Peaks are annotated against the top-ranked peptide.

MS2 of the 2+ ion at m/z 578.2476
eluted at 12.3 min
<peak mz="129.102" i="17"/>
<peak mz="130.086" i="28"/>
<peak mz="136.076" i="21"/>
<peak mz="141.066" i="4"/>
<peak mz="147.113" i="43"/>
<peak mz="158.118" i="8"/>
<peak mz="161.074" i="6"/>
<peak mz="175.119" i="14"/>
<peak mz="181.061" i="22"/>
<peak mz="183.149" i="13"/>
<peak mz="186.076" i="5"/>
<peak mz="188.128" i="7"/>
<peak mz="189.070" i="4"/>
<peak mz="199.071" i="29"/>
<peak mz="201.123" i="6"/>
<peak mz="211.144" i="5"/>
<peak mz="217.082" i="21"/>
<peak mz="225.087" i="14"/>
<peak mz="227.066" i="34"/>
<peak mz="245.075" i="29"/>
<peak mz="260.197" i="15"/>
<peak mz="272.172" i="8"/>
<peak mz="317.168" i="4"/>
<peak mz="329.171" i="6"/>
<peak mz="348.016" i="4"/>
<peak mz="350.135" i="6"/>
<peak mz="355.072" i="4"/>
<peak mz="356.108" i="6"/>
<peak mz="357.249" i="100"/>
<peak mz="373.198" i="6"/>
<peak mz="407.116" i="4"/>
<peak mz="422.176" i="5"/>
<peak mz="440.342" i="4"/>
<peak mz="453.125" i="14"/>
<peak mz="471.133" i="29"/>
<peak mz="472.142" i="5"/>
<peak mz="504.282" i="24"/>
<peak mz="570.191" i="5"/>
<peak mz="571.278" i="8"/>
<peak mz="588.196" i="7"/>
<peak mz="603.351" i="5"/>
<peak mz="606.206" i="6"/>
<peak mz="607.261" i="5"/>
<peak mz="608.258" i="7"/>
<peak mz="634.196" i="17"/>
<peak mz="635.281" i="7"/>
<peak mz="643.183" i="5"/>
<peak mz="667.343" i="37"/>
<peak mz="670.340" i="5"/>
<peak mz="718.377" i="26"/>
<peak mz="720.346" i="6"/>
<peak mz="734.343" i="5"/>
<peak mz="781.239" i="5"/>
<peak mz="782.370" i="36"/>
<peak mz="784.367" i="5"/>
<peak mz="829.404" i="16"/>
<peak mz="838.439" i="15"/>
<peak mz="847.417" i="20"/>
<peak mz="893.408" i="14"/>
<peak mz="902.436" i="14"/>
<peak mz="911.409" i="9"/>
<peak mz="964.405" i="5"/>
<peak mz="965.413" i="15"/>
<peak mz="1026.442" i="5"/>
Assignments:
147.113  y1 +K
260.197  y2 +I
357.249  y3 +P
504.282  y4 +M[Oxidation]
667.343  y5 +Y
782.370  y6 +D
911.409  y7 +E
1026.442  y8 +D
245.075  b2 +ED
129.102  y1-18
130.086  y1-17
603.351  y5-64
718.377  y6-64
847.417  y7-64
893.408  y7-18
227.066  b2-18
356.108  b3-18
471.133  b4-18
634.196  b5-18
781.239  b6-18
217.082  a2
183.149  int(PI-28)
211.144  int(PI)
136.076  imm. Y
Interpretation: EDEDYM[Oxidation]PIK
Confidence in the match: 0.99
Molecular formula: C49H74N10O20S
Calculated mass: 1154.4802 Da
Bonds covered: 8 of 8
From protein: Peptidyl-prolyl cis-trans isomerase-like 4 (PPIL4, Q8WUA2)
Residues whose order the peaks leave open: none

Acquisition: The sample is from Homo sapiens. Sample details: run type: fraction series; strain: HEK293; material: cells; fraction: 03. Cleaved with trypsin. Fragmentation was carried out by HCD.